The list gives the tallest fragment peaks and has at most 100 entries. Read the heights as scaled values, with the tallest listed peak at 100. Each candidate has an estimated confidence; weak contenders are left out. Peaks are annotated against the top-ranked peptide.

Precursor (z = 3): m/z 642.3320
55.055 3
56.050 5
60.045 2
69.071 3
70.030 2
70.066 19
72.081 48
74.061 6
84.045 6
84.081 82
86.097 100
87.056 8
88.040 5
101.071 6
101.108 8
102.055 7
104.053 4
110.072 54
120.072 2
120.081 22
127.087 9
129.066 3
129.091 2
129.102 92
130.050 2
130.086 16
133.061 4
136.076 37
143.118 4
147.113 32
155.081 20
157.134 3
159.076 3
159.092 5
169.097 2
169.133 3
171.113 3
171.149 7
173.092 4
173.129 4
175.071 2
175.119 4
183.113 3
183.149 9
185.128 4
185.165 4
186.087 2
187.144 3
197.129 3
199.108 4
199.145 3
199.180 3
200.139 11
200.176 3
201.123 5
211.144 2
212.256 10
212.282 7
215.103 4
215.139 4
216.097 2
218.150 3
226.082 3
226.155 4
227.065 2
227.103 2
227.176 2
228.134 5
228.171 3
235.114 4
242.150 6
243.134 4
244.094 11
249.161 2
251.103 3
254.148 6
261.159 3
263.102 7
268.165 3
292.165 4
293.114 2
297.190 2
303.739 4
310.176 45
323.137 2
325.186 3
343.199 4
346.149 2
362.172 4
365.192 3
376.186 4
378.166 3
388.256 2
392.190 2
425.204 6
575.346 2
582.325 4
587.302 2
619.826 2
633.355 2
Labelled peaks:
L/I immonium: 86.097
y1-H2O: 129.102
K-NH3 immonium: 84.081
H immonium: 110.072
V immonium: 72.081
y2: 310.176
Y immonium: 136.076
y1: 147.113
F immonium: 120.081
y1-NH3: 130.086
N immonium: 87.056
a1: 101.108
E immonium: 102.055
internal-DF: 263.102
y1++: 74.061
y3: 425.204
E-H2O immonium: 84.045
D immonium: 88.040
internal-IA: 185.128
internal-DFI: 376.186
y2-H2O: 292.165
internal-VDF: 362.172
b3: 343.199
internal-IE-CO: 215.139
internal-VD: 215.103
internal-IE: 243.134
b2: 228.171
internal-FI: 261.159
internal-IA-CO: 157.134
internal-NHI: 365.192
internal-YVD: 378.166
a2: 200.176
b3-H2O: 325.186
internal-AN: 186.087
b2-NH3: 211.144
b11++: 619.826
internal-EY: 293.114
Shortlist:
1. KVDFIAANHIEYVDYK, 90%
Calculated monoisotopic mass: 1923.9731 Da
Precursor error: +0.6 ppm
Cleavages seen: 6 of 15
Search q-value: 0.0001
Neutral mass: 1923.974 Da

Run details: The sample originates from Fructobacillus tropaeoli. Conditions of this sample: strain: CRL 2034; material: cell-free extract; medium: MRSf; time: 24 h growth; extract: size-exclusion chromatography selenium peak fraction, trypsin digest. Cleavage enzyme: trypsin. The mass spectrometer used was Q Exactive HF, with HCD as the fragmentation method.